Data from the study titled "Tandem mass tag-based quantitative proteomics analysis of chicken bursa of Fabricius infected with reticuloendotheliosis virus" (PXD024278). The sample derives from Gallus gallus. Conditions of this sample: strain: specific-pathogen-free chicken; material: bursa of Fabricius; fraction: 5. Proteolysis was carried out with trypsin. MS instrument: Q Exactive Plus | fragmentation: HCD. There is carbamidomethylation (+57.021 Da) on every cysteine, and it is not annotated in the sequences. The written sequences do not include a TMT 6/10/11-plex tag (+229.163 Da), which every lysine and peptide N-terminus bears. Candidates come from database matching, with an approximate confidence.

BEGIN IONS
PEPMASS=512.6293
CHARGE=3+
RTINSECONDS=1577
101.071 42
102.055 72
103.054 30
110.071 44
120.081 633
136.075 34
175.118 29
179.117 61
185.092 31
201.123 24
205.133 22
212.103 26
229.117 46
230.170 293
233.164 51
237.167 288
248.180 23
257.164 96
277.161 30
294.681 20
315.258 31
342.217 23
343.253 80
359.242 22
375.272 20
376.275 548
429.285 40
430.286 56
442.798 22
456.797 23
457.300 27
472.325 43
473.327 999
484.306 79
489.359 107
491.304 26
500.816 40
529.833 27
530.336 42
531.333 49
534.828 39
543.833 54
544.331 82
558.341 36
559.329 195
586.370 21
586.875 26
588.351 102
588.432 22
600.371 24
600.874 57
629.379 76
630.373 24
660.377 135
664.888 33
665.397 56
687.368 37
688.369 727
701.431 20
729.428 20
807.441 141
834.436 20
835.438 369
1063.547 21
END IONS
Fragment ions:
  376.28 y1
  473.33 y2
  237.17 y2 2+
  588.35 y3
  294.68 y3 2+
  701.43 y4
  343.25 b1
  430.29 b2
  559.33 b3
  688.37 b4
  835.44 b5
  1063.55 b7
  342.22 y4-H2O 2+
  315.26 a1
  531.33 a3
  660.38 a4
  807.44 a5
  201.12 ID-CO internal
  229.12 ID internal
  102.06 immonium E
  120.08 immonium F
  230.17 whole tag
Top candidate: LSEEFIDPK (very high, 99%)
Calculated mass: 1534.8649 Da
Explained intensity: 75%
Cleavages seen: 8 of 8
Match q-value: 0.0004
Source protein: Vang-like protein (VANGL1, A0A8V1A2W4)
Species: Gallus gallus